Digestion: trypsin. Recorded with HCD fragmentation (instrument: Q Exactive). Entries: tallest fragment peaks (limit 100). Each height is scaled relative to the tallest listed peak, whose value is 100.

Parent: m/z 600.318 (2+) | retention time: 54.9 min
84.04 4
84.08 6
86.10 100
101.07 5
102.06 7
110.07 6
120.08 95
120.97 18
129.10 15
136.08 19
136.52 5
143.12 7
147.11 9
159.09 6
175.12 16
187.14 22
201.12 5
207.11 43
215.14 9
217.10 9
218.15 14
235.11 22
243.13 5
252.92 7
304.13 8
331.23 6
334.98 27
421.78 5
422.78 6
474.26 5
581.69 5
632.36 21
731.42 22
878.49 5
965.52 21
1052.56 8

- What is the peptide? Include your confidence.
  FSSFVDSVIAK [very high]

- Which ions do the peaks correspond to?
  Imm-K-NH3 = 84.08, Imm-L/I = 86.10, Imm-F = 120.08, y(1)-H2O = 129.10, y(1) = 147.11, y(2)-NH3 = 201.12, a(2) = 207.11, b(2)-H2O = 217.10, y(2) = 218.15, b(2) = 235.11, b(3)-H2O = 304.13, y(3) = 331.23, y(9)-H2O++ = 474.26, y(6) = 632.36, y(7) = 731.42, y(8) = 878.49, y(9) = 965.52, y(10) = 1052.56

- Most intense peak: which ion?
  m/z 86.10 represents Imm-L/I, namely the immonium ion of leucine or isoleucine.

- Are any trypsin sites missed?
  No missed cleavages.

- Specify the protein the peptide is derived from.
  Ribosome-associated complex subunit SSZ1 (SSZ1, P38788), residues 312 to 322.

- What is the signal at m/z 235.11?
  The ion b(2) accounts for m/z 235.11: the first 2 residues (FS), charge 1+.